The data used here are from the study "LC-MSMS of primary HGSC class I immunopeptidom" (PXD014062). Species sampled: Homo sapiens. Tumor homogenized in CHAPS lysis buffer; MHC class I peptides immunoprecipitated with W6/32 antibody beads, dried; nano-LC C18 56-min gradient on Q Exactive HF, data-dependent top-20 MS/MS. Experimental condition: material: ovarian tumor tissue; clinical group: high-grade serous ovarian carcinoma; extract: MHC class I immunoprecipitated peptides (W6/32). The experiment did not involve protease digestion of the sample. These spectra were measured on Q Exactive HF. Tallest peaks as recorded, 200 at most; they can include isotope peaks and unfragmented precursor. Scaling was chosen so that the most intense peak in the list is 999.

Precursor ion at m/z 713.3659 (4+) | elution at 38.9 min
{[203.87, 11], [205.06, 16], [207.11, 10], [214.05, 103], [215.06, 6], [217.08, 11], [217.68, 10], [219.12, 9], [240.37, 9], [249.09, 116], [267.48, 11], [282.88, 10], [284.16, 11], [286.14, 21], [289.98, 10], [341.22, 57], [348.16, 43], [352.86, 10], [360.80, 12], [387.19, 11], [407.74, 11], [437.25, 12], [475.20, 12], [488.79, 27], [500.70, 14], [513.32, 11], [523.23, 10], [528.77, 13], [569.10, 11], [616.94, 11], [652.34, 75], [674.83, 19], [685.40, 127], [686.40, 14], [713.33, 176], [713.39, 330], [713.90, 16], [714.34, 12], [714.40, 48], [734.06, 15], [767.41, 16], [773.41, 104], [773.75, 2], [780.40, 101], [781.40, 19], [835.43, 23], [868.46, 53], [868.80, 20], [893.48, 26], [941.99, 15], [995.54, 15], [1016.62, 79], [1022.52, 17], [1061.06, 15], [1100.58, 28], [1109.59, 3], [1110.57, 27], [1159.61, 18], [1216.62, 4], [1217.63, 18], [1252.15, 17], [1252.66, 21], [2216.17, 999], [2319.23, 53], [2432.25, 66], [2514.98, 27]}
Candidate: TM(ox)VADTPENLRLKQQSELQSQVRY (probable, 90%)
Mods: oxidation on M2; Molecular formula: C120H200N36O42S; Calculated mass: 2849.4342 Da; Precursor mass error: +0.1 ppm; Cleavages seen: 10 of 23; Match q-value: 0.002; Protein: LIM and SH3 domain protein 1 (LASP1, Q14847); Taxon: Homo sapiens; Measured neutral mass: 2849.434 Da; Stretches of unproven order: T1-M2, D5-T6, P7-E8, N9-S16, S20-Q21, V22-Y24
Marked peaks:
217.08	int(DT)
249.09	b2
284.16	b3-CH4SO
286.14	int(VAD)
348.16	b3
387.19	int(VADT)
437.25	y3
652.34	y5
674.83	y11-NH3++
780.40	y6
781.40	y6 M+1
893.48	y7
995.54	y16++
1022.52	y8
1216.62	y20++
1252.15	y21++
2216.17	y18
2432.25	y20